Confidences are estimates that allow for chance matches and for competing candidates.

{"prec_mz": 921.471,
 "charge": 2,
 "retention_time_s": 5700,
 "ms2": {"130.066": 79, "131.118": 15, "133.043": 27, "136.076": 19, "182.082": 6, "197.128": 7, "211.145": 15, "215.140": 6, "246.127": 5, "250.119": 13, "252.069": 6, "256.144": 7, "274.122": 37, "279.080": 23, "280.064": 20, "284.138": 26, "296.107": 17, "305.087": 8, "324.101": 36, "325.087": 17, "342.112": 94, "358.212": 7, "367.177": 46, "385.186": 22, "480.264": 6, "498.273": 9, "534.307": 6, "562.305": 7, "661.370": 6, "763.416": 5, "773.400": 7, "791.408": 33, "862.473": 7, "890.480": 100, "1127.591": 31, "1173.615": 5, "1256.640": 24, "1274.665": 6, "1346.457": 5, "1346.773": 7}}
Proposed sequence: VPLFGFTGAPWTLLC[Carbamidomethyl]Y
P(correct): 90%
Competing matches: nothing close
PTMs: carbamidomethylation on C15
Molecular formula: C91H128N18O21S
Theoretical neutral mass: 1840.9222 Da
Protein match: Uroporphyrinogen decarboxylase (SMACR_04821, A0A8S8ZYJ6)
Protein positions: 177-192
Species: Sordaria macrospora
Neutral mass: 1840.927 Da
Fragment ions:
133.043 Imm-C(cam)
136.076 Imm-Y
182.082 y1
197.128 b2
324.101 y2-H2O
342.112 y2
358.212 PLF internal
367.177 PWT-H2O internal
385.186 PWT internal
498.273 PWTL internal
562.305 PLFGF internal
661.370 b6
890.480 b9
1173.615 b11
1256.640 b12-H2O
1274.665 b12

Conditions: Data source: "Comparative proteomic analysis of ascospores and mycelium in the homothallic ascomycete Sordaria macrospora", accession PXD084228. The sample under study is from Sordaria macrospora. The sample: genotype: wild type; medium: SWG medium. Peptides were generated by digestion with trypsin. The mass spectrometer used was Q Exactive HF, with HCD as the fragmentation method.